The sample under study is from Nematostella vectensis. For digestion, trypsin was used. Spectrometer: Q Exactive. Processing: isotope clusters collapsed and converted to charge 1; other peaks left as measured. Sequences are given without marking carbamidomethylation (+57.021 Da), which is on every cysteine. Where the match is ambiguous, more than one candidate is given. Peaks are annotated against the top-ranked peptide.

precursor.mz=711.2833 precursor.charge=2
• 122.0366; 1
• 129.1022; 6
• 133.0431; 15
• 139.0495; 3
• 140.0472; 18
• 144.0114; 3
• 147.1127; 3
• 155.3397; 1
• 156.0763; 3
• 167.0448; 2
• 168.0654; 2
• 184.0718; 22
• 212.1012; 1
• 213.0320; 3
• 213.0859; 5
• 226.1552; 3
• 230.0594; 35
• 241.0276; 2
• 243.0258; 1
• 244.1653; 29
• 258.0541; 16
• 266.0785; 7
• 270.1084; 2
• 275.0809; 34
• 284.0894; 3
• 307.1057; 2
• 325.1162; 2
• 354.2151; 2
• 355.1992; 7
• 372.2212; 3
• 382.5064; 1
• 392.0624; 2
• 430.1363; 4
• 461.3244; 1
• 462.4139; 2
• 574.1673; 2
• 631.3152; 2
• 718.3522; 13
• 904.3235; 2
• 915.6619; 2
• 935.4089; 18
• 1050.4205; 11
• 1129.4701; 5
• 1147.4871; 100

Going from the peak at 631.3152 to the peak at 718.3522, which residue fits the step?
That is a gap of 87.0370, so it matches serine (S) (residue mass 87.0320).

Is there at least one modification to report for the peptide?
No, none.

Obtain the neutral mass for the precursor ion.
Evaluating 2 × (m/z − 1.00728) gives 1420.552 Da.

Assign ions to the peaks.
129.1022: y_1-H2O; 133.0431: a_1; 147.1127: y_1; 212.1012: internal-NP; 213.0859: internal-PD; 226.1552: y_2-H2O; 244.1653: y_2; 258.0541: b_2-NH3; 270.1084: internal-PDG; 275.0809: b_2; 354.2151: y_3-H2O; 355.1992: y_3-NH3; 372.2212: y_3; 430.1363: internal-PDGC; 631.3152: y_5; 718.3522: y_6; 935.4089: y_8; 1050.4205: y_9; 1129.4701: y_10-H2O; 1147.4871: y_10

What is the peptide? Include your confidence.
CNPDGCSCVQPK 99%

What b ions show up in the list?
b2.

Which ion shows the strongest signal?
m/z 1147.4871 corresponds to y_10, i.e. the last 10 residues (PDGCSCVQPK), charge 1+.

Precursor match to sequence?
The calculated m/z is 711.2840, so the error is -0.9 ppm.